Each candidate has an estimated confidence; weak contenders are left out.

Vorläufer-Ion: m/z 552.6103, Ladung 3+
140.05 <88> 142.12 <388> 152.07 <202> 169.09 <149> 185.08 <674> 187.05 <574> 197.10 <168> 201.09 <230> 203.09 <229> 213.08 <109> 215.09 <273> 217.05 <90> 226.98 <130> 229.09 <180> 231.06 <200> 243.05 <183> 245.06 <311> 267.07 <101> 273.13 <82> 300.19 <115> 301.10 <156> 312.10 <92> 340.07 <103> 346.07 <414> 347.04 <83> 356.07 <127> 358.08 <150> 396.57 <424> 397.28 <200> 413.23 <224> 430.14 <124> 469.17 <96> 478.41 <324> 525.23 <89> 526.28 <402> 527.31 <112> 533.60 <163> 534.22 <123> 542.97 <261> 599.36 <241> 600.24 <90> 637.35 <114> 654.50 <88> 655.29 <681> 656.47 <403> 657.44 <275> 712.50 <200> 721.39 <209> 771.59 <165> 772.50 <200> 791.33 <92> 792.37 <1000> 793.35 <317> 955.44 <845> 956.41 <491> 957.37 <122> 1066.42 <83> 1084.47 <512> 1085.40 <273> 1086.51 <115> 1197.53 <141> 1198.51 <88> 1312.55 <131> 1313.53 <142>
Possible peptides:
* LTEDLEYHELLDR(+10.01) (99%)
Molecular formula: C66[13C]6H112N14[15N]4O26 | Calculated mass: 1654.8078 Da | Backbone bonds with an ion: 11 of 12 | Protein's organism: Homo sapiens | Precursor neutral mass: 1654.809 Da
Assigned peaks: 185.08 [y1]; 187.05 [a2]; 197.10 [b2-H2O]; 215.09 [b2]; 300.19 [y2]; 396.57 [y6^2]; 413.23 [y3]; 469.17 [y7-H2O^2]; 478.41 [y7^2]; 526.28 [y4]; 527.31 [y4 isotope]; 542.97 [y8^2]; 599.36 [y9^2]; 637.35 [y5-H2O]; 655.29 [y5]; 721.39 [y11^2]; 792.37 [y6]; 793.35 [y6 isotope]; 955.44 [y7]; 956.41 [y7 isotope]; 1066.42 [y8-H2O]; 1084.47 [y8]; 1085.40 [y8 isotope]; 1197.53 [y9]; 1198.51 [y9 isotope]; 1312.55 [y10]

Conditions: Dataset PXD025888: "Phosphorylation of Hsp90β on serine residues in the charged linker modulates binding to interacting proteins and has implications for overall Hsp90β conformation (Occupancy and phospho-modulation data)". Species sampled: Homo sapiens. Acquisition instrument: Orbitrap Fusion. MS2 resolution: low (0.5 m/z tolerance).